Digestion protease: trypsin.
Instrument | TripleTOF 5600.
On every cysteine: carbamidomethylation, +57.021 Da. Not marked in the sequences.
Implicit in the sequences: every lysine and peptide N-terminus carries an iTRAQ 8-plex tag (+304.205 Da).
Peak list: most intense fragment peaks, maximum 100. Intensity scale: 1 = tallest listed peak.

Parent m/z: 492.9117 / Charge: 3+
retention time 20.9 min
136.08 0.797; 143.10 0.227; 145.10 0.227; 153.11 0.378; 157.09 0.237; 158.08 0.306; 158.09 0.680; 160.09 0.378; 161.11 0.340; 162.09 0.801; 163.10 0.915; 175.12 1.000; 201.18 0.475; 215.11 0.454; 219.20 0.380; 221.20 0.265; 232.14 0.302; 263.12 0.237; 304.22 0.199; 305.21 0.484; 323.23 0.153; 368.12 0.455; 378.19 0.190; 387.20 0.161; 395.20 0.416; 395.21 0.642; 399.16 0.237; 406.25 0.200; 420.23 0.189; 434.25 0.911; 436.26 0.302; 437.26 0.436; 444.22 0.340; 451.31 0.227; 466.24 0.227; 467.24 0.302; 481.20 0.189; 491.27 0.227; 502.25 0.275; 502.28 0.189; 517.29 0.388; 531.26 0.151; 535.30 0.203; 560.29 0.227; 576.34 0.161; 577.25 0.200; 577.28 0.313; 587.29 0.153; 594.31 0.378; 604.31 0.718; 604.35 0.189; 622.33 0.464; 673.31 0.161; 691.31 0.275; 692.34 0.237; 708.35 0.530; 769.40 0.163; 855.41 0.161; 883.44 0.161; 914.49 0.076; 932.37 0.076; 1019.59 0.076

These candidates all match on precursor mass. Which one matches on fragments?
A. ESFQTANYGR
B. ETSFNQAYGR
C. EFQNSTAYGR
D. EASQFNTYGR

Answer: B
Matched b and y ions by option: 4 for A, 11 for B, 5 for C and 4 for D.

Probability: 99%
Annotation: 136.08: immonium Y; 158.09: y1-NH3; 175.12: y1; 215.11: y2-NH3; 232.14: y2; 305.21: cleaved tag; 395.20: y3; 406.25: a1; 434.25: b1; 466.24: y4; 517.29: b2-H2O; 535.30: b2; 577.28: y5-NH3; 604.31: b3-H2O; 622.33: b3; 691.31: y6-NH3; 708.35: y6; 769.40: b4; 855.41: y7; 883.44: b5